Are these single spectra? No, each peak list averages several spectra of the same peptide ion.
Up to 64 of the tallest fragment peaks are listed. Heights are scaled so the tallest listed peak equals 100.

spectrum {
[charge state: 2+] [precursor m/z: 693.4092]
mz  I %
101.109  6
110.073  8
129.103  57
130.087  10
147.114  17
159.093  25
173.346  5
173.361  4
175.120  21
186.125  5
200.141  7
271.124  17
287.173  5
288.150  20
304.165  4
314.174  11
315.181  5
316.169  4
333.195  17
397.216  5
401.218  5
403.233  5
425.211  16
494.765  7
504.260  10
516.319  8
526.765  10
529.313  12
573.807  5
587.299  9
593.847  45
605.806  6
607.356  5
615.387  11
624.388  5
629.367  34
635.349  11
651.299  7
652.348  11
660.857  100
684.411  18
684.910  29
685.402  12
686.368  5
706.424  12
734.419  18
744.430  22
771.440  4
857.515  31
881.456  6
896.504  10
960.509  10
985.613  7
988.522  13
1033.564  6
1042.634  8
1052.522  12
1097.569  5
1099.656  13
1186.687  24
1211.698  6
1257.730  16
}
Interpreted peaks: 175.120 = y1+, 304.165 = y2+, 403.233 = y3+, 516.319 = y4+, 615.387 = y5+, 744.430 = y6+, 857.515 = y7+, 985.613 = y8+, 1042.634 = y9+, 1099.656 = y10+, 1186.687 = y11+, 593.847 = y11++, 1257.730 = y12+, 629.367 = y12++, 200.141 = b2+, 287.173 = b3+, 401.218 = b5+, 529.313 = b6+, 771.440 = b8+, 624.388 = b7-H2O+, 101.109 = a1+, 684.411 = precursor-H2O++, 186.125 = int GK, 684.910 = precursor-H2O++ M+1, 685.402 = precursor-H2O++ M+2
Top hit: KASGGKIEVLVER
ID confidence: firm, 99%
Modified residues: none
Molecular formula: C60H108N18O19
Calculated monoisotopic mass: 1384.8038 Da
Intensity explained: 41%
Bond coverage: 12 of 12
Stretches of unproven order: none

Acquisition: Origin (species): Escherichia coli. The fragments were produced by HCD.